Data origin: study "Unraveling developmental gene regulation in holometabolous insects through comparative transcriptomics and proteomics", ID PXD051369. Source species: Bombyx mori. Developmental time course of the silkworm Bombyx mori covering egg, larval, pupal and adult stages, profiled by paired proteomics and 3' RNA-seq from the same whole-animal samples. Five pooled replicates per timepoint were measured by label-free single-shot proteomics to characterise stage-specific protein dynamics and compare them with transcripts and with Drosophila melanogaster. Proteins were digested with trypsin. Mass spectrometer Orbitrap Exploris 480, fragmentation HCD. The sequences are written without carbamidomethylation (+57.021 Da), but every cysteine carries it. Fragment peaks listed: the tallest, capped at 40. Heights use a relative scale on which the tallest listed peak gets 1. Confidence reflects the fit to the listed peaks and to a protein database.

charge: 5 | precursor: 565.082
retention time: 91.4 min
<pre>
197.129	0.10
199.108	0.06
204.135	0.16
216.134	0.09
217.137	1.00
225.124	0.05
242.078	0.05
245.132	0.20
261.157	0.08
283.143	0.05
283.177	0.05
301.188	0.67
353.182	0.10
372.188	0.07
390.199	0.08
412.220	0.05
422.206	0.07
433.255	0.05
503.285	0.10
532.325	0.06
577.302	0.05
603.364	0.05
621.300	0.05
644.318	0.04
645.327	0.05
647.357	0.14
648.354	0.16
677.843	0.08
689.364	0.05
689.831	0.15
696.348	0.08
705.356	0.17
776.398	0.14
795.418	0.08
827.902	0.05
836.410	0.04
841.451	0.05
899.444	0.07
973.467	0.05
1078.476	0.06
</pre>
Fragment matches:
m/z 199.108: internal-PT
m/z 204.135: y2
m/z 216.134: internal-SK
m/z 217.137: a2
m/z 245.132: b2
m/z 283.177: y3-H2O
m/z 301.188: y3
m/z 353.182: y7++
m/z 412.220: y4-H2O
m/z 577.302: y5
m/z 621.300: y12++
m/z 689.831: y13++
m/z 705.356: y7
m/z 827.902: y15++
m/z 899.444: y9
m/z 973.467: y17++
Proposed peptide: MIAPTSKFYQYIHDQVGHGAFEPGK (0.90)
Elemental formula: C130H189N33O36S
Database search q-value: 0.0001